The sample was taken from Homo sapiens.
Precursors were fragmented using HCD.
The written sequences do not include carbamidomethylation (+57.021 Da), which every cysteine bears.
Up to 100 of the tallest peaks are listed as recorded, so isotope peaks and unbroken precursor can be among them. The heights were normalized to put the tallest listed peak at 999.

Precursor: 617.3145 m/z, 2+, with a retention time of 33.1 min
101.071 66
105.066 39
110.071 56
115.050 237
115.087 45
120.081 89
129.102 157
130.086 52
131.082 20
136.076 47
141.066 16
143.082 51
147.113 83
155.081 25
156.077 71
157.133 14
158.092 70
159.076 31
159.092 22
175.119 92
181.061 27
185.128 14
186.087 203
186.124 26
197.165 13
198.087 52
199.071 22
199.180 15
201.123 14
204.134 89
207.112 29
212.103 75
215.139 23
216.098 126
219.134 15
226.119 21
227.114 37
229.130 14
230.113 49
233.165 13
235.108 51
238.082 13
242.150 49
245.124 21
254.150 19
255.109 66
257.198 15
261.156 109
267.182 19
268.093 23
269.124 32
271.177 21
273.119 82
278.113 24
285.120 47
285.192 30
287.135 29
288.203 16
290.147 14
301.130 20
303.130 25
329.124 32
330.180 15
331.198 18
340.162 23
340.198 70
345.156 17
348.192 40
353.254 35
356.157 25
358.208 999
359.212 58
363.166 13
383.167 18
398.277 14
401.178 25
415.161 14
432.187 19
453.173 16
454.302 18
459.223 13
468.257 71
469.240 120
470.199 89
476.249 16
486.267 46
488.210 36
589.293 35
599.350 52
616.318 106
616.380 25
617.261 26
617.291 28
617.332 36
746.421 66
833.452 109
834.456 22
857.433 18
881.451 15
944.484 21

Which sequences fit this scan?
#1 (carb)-AASQSFLQPGGK, 99%

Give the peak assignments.
101.071: Q immonium
115.050: b1+
120.081: F immonium
129.102: y1-H2O+
130.086: y1-NH3+
131.082: AS-CO internal
141.066: AS-H2O internal
147.113: y1+
155.081: PG internal
158.092: a2+
159.076: AS internal
186.087: b2+
186.124: y2-H2O+
198.087: SQ-H2O internal
204.134: y2+
207.112: SF-CO internal
212.103: PGG internal
216.098: SQ internal
226.119: QP internal
235.108: SF internal
242.150: LQ internal
245.124: a3+
255.109: b3-H2O+
261.156: y3+
269.124: ASQ-H2O internal
273.119: b3+
285.120: SQS-H2O internal
287.135: ASQ internal
303.130: SQS internal
330.180: SFL-H2O internal
340.162: QPGG internal
340.198: y4-H2O+
345.156: QSF-H2O internal
348.192: SFL internal
358.208: y4+
359.212: y4+ iso1
363.166: QSF internal
383.167: b4-H2O+
401.178: b4+
469.240: y5-NH3+
470.199: b5-H2O+
476.249: QSFL internal
486.267: y5+
488.210: b5+
599.350: y6+
746.421: y7+
833.452: y8+
834.456: y8+ iso1
944.484: y9-NH3+

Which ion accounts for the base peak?
The ion y4+ gives the peak at m/z 358.208; it corresponds to the last 4 residues (PGGK), charge 1+.

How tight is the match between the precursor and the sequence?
-0.4 ppm, based on a calculated m/z of 617.3148.

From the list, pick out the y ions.
y1, y2, y3, y4, y5, y6, y7 and y8.

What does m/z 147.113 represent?
For m/z 147.113, the assignment is y1+: the last residue (K), charge 1+.